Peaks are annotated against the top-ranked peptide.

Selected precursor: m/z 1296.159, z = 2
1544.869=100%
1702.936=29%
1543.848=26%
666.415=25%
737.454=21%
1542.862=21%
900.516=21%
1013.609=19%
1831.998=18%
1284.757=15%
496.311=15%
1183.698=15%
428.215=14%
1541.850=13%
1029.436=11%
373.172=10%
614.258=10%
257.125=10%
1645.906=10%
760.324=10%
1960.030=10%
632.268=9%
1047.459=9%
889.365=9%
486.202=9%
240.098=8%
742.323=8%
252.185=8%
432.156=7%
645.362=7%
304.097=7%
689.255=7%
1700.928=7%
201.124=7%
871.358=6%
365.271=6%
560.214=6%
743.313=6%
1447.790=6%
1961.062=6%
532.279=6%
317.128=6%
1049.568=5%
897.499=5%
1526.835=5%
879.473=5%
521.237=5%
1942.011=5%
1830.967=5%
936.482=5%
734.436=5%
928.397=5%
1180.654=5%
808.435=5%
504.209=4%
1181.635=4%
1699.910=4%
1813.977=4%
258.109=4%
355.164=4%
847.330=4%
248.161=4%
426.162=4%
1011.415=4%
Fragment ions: 252.185: y2 +TK(+4.03), 365.271: y3 +L, 496.311: y4 +M, 666.415: y6 +GI, 737.454: y7 +A, 900.516: y8 +Y, 1013.609: y9 +L, 1183.698: y11 +GI, 1284.757: y12 +T, 1447.790: y13 +Y, 1544.869: y14 +P, 1645.906: y15 +T, 1702.936: y16 +G, 1831.998: y17 +E, 1960.030: y18 +Q, 201.124: b2 +TV, 373.172: b4 +DG, 504.209: b5 +M, 632.268: b6 +Q, 760.324: b7 +Q, 889.365: b8 +E, 1047.459: b10 +GT, 1526.835: y14-18, 1813.977: y17-18, 1942.011: y18-18, 355.164: b4-18, 486.202: b5-18, 614.258: b6-18, 742.323: b7-18, 743.313: b7-17, 871.358: b8-18, 928.397: b9-18, 1029.436: b10-18, 240.098: QE-18 internal, 257.125: QQ internal, 258.109: QE internal, 304.097: DGM internal, 317.128: GMQ internal, 432.156: DGMQ internal, 532.279: PYTGI internal, 645.362: PYTGIL internal
Top hit: TVDGMQQEGTPYTGILYAGIMLTK(+4.03)
P(correct): 0.99
Modified residues: a SILAC label on K24 | Formula: C114H179[2H]4N27O37S2 | Calculated mass: 2590.2961 Da | Intensity explained: 75% | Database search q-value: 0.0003 | From protein: Trifunctional purine biosynthetic protein adenosine-3 (GART, P22102) | Organism: Homo sapiens | Precursor neutral mass: 2590.303 Da | Residues the ladder does not order: T1-V2, D3-G4, G14-I15, G19-I20, T23-K24

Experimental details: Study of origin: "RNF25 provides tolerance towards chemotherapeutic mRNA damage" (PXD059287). The sample originates from Homo sapiens. Sample conditions: strain: HAP1; material: cells; dose: 5 µM; time: 4 hours; extract: diGly (ubiquitin remnant) peptide enrichment. Proteolytic enzyme: trypsin. Which instrument and fragmentation? Q Exactive Plus and HCD.